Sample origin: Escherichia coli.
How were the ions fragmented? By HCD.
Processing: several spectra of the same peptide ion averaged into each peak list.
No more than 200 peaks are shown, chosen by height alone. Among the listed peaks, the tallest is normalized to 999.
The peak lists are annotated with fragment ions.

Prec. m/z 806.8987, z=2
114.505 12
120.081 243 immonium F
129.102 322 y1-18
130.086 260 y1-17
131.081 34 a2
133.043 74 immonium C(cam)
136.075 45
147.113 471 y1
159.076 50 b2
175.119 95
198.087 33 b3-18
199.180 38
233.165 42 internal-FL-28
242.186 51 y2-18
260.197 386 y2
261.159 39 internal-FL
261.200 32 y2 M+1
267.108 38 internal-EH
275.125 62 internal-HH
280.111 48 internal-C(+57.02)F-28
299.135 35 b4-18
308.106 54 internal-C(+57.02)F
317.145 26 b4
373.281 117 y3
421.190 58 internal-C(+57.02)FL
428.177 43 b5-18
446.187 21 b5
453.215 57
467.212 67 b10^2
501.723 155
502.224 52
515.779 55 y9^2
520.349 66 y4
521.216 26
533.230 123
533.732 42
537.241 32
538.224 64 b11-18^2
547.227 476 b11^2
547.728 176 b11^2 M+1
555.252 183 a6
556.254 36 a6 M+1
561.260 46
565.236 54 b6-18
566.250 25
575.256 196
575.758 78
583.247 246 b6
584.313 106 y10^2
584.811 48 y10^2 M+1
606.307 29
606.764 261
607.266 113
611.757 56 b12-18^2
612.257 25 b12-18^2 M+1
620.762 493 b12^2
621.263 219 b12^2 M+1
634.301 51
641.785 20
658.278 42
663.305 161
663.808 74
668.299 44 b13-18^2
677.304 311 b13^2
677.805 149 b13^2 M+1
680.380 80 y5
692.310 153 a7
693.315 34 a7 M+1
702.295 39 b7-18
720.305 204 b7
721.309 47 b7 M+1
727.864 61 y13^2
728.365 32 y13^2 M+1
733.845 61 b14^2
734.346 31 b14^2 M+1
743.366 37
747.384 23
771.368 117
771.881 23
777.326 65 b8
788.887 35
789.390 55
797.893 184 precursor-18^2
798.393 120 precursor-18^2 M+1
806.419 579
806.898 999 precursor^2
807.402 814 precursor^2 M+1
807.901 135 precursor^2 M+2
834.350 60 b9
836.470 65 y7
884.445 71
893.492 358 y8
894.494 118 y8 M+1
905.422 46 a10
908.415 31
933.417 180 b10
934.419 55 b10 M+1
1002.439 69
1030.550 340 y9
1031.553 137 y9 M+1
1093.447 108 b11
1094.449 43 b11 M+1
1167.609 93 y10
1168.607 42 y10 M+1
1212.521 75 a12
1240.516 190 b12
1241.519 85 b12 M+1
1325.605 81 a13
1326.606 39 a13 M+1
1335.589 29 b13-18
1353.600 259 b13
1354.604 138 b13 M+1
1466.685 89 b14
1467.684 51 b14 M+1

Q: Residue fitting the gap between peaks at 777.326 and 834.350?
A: Difference 57.024, in line with glycine (G) (residue mass 57.021).

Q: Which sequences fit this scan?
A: ASGTEHHGGVC(+57.02)FLIK
Assignment confidence: 0.99

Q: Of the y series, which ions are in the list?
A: y1, y2, y3, y4, y5, y7, y8, y9, y10 and y13.

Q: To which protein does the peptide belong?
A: Uncharacterized tRNA/rRNA methyltransferase YfiF (yfiF, P0AGJ5), residues 165 to 179.